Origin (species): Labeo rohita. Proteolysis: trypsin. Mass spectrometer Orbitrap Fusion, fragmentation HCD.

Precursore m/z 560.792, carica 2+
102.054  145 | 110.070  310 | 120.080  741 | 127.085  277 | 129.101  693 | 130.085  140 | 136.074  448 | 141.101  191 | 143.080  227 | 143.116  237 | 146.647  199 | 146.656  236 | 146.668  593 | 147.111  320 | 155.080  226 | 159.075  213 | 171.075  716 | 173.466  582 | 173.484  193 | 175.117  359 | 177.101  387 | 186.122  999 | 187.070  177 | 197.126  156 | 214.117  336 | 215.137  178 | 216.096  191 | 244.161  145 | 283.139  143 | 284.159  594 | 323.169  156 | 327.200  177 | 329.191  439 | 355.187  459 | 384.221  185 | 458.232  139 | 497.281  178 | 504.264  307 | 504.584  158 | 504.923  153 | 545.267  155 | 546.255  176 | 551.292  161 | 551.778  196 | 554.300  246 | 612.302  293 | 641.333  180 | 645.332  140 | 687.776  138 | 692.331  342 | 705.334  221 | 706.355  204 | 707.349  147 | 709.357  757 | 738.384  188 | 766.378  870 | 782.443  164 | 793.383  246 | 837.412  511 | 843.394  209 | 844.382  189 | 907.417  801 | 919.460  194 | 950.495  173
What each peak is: y1 +R at 175.12 | y3 +PG at 329.19 | y4 +E at 458.23 | y6 +PG at 612.30 | y7 +P at 709.36 | y7^2 at 355.19 | y8 +G at 766.38 | b1 +(cam)-T at 159.08 | y7-17 at 692.33 | b7-18 at 645.33 | a3 at 327.20 | parent-18^2 at 551.78 | Imm-E at 102.05
Peptide: (cam)-TVPGPPGEPGR
Est. probability: 90%
Modifications: carbamidomethylation on the N-terminus | Formula: C48H77N15O16 | Theoretical neutral mass: 1119.5673 Da | Bonds covered: 7 of 10 | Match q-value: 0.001 | Neutral mass: 1119.569 Da | Order not shown by the fragments: V2-P3, P6-G7, P9-G10